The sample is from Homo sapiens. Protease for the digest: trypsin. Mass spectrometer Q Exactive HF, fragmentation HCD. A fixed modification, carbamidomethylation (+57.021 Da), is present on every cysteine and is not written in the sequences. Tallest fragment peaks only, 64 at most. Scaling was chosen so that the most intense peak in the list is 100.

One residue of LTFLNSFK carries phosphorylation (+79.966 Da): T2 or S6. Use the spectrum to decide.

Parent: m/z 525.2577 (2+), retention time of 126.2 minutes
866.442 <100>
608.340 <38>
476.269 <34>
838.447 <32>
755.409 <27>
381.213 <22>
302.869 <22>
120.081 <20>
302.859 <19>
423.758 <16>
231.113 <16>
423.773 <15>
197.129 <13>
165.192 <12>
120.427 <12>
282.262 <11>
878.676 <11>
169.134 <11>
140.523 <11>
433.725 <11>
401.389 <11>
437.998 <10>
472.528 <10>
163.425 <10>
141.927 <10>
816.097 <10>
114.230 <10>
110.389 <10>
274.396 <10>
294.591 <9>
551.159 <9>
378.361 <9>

Site assignment: T2 (LT[Phospho]FLNSFK). A fit to y3 at 381.213, y5 at 608.340 and y6 at 755.409 is obtained with T2 and not with S6.

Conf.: firm
Peaks accounted for:
381.213 y3 +SFK
608.340 y5 +LN
755.409 y6 +F
838.447 y7-98
197.129 b2-98
476.269 p-98(2+)
120.081 Imm-F